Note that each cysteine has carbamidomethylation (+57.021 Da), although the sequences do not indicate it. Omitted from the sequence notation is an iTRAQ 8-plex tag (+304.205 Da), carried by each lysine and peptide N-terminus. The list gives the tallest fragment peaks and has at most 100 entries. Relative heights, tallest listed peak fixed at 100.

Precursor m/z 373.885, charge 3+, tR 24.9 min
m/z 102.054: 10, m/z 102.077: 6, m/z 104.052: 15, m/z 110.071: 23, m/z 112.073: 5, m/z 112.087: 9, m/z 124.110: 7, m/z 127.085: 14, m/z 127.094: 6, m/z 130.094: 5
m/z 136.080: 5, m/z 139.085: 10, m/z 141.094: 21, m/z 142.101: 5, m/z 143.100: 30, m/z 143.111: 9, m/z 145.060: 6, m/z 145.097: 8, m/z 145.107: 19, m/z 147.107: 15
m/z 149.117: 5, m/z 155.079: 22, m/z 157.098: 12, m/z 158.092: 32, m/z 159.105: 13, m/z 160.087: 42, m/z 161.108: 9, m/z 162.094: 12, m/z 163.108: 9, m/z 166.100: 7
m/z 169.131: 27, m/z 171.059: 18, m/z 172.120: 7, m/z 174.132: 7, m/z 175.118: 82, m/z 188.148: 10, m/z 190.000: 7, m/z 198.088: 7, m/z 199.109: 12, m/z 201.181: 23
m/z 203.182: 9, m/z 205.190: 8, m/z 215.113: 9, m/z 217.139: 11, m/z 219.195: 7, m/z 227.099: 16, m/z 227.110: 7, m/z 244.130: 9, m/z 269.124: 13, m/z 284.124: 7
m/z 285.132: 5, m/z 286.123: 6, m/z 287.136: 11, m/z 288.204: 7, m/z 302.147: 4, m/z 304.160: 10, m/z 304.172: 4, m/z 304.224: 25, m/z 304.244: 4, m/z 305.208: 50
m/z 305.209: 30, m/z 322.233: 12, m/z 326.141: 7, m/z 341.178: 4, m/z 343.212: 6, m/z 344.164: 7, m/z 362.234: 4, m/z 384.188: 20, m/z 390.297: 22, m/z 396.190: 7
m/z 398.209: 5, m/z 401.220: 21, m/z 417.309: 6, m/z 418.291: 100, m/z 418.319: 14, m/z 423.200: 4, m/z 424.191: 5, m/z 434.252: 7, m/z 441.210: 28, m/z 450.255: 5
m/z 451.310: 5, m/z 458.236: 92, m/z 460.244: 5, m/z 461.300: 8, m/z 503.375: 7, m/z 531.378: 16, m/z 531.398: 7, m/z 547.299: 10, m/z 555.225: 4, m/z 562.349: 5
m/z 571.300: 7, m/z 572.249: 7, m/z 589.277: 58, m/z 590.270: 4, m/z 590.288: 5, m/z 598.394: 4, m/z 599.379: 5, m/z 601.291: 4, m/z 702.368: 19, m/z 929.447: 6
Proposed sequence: ILMGPER - confident, 99%
Mods: only the fixed ones | Bond coverage: 6 of 6 | Precursor neutral mass: 1118.633 Da | Stretches of unproven order: none
Assigned peaks:
418.291,b1
458.236,y4
175.118,y1
589.277,y5
158.092,y1-NH3
441.210,y4-NH3
390.297,a1
401.220,y3
384.188,y3-NH3
702.368,y6
531.378,b2
104.052,imm M
287.136,y2-NH3
102.054,imm E
304.160,y2
112.087,imm R-NH3
572.249,y5-NH3
284.124,int. GPE
286.123,int. MGP

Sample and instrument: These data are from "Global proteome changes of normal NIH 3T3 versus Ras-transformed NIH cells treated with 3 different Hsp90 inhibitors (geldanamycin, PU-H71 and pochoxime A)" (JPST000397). Species: Mus musculus. The proteins were cleaved with trypsin. These spectra were measured on TripleTOF 5600.